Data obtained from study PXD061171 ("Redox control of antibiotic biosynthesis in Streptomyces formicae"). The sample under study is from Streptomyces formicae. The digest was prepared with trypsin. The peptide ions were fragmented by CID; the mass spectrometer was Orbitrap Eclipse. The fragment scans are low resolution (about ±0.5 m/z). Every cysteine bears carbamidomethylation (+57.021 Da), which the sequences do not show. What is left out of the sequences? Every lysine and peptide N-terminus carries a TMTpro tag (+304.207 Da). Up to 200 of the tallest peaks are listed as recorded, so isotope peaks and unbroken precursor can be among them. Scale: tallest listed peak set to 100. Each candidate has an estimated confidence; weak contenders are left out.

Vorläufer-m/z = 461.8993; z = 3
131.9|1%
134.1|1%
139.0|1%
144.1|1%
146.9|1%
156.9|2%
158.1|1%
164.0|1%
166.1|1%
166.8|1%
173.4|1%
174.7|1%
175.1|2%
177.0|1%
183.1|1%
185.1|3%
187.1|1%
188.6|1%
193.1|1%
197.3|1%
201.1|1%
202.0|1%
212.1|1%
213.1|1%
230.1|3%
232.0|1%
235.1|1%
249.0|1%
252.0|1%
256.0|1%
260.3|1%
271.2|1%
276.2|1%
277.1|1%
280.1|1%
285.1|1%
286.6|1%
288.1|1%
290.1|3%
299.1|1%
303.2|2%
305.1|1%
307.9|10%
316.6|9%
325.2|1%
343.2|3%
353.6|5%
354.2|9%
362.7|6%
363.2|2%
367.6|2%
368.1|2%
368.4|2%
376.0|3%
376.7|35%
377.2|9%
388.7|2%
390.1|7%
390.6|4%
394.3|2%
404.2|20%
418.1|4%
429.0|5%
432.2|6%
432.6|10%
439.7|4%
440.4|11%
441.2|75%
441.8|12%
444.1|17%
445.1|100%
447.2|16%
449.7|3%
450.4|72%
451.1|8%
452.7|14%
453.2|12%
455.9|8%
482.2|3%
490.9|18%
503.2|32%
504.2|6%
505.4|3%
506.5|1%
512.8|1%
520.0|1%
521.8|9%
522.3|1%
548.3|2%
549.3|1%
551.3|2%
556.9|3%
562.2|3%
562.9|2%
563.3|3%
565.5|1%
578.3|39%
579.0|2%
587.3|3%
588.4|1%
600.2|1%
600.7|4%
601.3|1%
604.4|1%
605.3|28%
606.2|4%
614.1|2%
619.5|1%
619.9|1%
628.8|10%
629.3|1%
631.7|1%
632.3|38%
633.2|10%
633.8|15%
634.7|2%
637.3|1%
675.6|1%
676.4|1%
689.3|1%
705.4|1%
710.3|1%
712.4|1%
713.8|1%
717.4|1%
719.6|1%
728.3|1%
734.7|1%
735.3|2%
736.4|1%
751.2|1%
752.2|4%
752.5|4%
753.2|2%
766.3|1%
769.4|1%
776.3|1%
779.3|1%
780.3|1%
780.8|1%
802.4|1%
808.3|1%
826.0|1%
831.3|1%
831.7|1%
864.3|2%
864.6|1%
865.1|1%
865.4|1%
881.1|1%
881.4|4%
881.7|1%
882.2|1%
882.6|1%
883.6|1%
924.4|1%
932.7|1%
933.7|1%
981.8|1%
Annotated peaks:
  175.1 y1 +R
  290.1 y2 +D
  404.2 y3 +N
  503.2 y4 +V
  632.3 y5 +E
  316.6 y5^2+
  390.1 y6^2+ +F
  548.3 b2 +EN
  752.5 b4 +GF
  376.7 b4^2+
  881.4 b5 +E
  441.2 b5^2+
  490.9 b6^2+ +V
  307.9 y5-H2O^2+
  587.3 b3-H2O
  605.3 b3 or b8^2+
  455.9 prec-H2O^3+
  504.2 y4 iso1
  549.3 b2 iso1
  588.4 b3-H2O iso1
  633.2 y5 iso1
Sequences that fit:
1. ENGFEVNDR - 99%
Calculated mass: 1382.6751 Da | Intensity explained: 38% | Organism: Streptomyces formicae | Order not fixed by the main ion series: E1-N2